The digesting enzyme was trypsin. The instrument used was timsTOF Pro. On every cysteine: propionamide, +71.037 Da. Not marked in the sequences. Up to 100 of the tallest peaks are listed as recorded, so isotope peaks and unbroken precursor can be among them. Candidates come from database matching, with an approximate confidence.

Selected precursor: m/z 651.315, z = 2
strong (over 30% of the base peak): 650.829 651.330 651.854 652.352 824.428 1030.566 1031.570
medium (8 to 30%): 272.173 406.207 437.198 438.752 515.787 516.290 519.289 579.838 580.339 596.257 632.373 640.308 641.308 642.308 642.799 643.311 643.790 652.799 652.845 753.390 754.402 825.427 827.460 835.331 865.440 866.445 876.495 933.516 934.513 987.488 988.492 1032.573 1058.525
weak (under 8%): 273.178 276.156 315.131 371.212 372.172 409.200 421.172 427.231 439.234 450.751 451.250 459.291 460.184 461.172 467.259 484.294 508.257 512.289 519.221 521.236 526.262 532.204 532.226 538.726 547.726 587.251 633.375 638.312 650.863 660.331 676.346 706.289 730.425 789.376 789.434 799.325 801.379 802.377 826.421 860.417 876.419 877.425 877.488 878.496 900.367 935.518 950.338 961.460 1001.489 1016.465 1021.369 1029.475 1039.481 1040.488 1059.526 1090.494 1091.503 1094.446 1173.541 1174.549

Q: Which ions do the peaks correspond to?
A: y(3) +YTR (439.23); y(4) +S (526.26); y(5) +N (640.31); y(6) +I (753.39); y(7) +A (824.43); y(8) +Y (987.49); y(9) +A (1058.53); y(10) +D (1173.54); b(3) +QDA (315.13); y(4)-H2O (508.26); b(4)-H2O (460.18); b(4)-NH3 (461.17); b(5)-NH3 (532.20); p-H2O(2+) (642.31); p-NH3(2+) (642.80); internal-DAYA (421.17); y(5) M+1 (641.31); y(7) M+1 (825.43); y(8) M+1 (988.49); y(9) M+1 (1059.53); y(10) M+1 (1174.55)

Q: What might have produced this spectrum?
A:
1) QDAYAINSYTR [99%]

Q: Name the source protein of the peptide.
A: Acetyl-CoA acetyltransferase, mitochondrial (ACAT1, P24752), residues 211 to 221.

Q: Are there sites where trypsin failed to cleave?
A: No missed cleavages.